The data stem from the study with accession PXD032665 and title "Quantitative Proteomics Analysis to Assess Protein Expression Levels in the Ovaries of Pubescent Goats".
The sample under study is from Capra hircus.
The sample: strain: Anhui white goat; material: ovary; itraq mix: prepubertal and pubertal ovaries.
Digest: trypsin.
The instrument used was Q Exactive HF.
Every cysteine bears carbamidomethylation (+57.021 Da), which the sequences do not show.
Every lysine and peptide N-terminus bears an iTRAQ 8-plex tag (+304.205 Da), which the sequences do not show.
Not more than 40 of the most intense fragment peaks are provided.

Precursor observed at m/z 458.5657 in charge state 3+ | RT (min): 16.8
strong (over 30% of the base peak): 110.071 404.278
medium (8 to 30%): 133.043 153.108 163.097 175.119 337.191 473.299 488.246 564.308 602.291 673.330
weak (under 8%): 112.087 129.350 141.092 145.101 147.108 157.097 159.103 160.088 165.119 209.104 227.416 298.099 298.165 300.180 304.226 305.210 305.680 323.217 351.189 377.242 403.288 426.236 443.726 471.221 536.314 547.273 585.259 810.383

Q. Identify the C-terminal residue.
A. Arginine, R.

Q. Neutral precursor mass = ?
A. 1372.675 Da, where the mass equals 3 times (m/z − 1.00728).

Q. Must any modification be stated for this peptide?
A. None.

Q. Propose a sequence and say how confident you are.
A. VCHANPSER (confidence 99%)

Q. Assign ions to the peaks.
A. 110.071 is immonium H, 112.087 is immonium R-17, 133.043 is immonium C(cam), 175.119 is y1, 209.104 is internal-HA, 298.099 is internal-CH, 305.210 is intact tag, 351.189 is b3^2, 404.278 is b1, 443.726 is b5^2, 471.221 is y4-17, 488.246 is y4, 536.314 is a2, 564.308 is b2, 585.259 is y5-17, 602.291 is y5, 673.330 is y6, 810.383 is y7

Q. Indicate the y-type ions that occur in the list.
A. y1, y4, y5, y6 and y7.

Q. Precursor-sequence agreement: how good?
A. We calculate m/z 458.5681, so the error is -5.2 ppm.

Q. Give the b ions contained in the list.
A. b1, b2, b3 and b5.